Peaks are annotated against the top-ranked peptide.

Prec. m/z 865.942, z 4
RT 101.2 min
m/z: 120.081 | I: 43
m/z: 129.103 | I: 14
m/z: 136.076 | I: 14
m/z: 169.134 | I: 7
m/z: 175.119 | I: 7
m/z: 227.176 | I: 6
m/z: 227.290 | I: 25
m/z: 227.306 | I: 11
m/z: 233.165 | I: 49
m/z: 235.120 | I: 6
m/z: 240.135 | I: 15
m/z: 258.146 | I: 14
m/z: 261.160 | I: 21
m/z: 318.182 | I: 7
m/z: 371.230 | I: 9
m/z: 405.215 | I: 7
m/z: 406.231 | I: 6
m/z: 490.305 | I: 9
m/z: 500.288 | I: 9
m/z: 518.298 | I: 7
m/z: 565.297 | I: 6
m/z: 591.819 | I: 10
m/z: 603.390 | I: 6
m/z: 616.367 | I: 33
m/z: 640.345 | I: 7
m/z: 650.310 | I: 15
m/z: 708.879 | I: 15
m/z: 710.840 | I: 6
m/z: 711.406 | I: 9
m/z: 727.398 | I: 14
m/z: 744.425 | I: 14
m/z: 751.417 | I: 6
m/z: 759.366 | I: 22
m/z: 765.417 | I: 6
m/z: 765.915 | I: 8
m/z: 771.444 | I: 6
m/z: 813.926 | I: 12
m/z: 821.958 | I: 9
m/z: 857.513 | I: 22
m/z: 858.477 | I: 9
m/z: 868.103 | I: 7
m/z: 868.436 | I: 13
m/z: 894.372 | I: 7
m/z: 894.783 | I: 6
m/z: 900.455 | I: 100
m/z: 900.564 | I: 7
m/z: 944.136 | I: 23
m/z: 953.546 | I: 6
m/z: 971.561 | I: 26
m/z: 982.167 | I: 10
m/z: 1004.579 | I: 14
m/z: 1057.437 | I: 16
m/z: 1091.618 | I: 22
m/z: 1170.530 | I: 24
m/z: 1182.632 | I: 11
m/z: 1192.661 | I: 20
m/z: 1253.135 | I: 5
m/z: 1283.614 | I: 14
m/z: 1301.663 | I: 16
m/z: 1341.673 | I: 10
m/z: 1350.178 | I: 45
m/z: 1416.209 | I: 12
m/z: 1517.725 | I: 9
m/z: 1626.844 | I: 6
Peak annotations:
175.119,y1
650.310,y6
1057.437,y9
1170.530,y10
1283.614,y11
710.840,y12^2
1517.725,y13
759.366,y13^2
1253.135,y22^2
868.103,y23^3
1350.178,y24^2
900.455,y24^3
944.136,y25^3
261.160,b2
318.182,b3
405.215,b4
518.298,b5
1341.673,y24-NH3^2
500.288,b5-H2O
233.165,a2
490.305,a5
227.176,int LL
235.120,int PH
240.135,int LGS-H2O
258.146,int LGS
371.230,int LGSL
120.081,imm F
136.076,imm Y
868.436,y23^3 iso1
Likeliest peptide: FLGSLLMPPSTVRPGYQVPHLLYEDSVSSDR, 0.99
Molecular formula: C156H242N40O47S
Calculated mass: 3459.7497 Da
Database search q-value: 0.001
Measured neutral mass: 3459.739 Da
Residues the ladder does not order: F1-L2, S10-V18, Y23-D25, S26-D30

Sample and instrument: The sample was sourced from Arabidopsis thaliana. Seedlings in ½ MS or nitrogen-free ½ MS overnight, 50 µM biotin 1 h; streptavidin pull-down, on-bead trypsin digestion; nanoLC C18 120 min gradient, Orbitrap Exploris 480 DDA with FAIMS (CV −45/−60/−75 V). Conditions of this sample: strain: Col-0; material: seedlings, 7-day-old; extract: streptavidin pull-down of biotinylated proteins, on-bead trypsin digest. Digestion was done with trypsin. These are HCD spectra acquired on Orbitrap Exploris 480.